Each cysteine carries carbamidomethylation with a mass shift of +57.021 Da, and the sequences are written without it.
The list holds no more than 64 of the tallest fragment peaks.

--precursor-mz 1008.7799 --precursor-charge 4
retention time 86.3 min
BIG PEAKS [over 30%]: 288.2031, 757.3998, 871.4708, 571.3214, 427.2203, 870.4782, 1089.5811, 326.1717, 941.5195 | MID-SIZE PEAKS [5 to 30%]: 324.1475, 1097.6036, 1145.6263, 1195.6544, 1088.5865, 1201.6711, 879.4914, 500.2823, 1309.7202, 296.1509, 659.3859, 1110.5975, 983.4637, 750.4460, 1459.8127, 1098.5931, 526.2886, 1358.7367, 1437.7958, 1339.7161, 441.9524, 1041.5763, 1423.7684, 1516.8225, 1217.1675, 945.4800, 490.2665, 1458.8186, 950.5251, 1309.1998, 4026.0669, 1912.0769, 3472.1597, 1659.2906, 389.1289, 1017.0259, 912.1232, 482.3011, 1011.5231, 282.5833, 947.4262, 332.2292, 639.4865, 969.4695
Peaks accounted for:
y2: 288.2031
y4: 500.2823
y5: 571.3214
y6: 757.3998
y7: 870.4782
y8: 941.5195
y9: 1088.5865
y10: 1201.6711
y13: 1458.8186
y19++: 1041.5763
y21++: 1145.6263
y25++: 1358.7367
b4: 427.2203
b5: 526.2886
b10-H2O: 983.4637
int PLD: 326.1717
y9 iso1: 1089.5811
y13 iso1: 1459.8127
ID: TPLDVGTESTWEVEVVAHIRPAADTGVLFALWAPDLR - 90%
Monoisotopic mass: 4031.0793 Da; Error: +2.8 ppm; Matched intensity: 49%; Backbone bonds with an ion: 14 of 36; Measured neutral mass: 4031.090 Da; Order not shown by the fragments: T1-D4, G6-E12, V13-V16, A17-H18, I19-D24, T25-V27, P34-D35, L36-R37

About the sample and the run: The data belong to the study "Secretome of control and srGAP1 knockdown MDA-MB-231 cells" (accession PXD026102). Biological source: Homo sapiens. Conditioned medium collected after 48 h, concentrated and buffer-exchanged, then TCA/acetone precipitated, reduced, alkylated and trypsin digested, with C18 desalting; nanoLC C18 120-min gradient, Q Exactive HF, data-dependent top-20 HCD. Sample details: strain: MDA-MB-231; material: conditioned medium (secretome); health: breast cancer; time: 48 h conditioning. The protease here was trypsin. These spectra were measured on Q Exactive HF.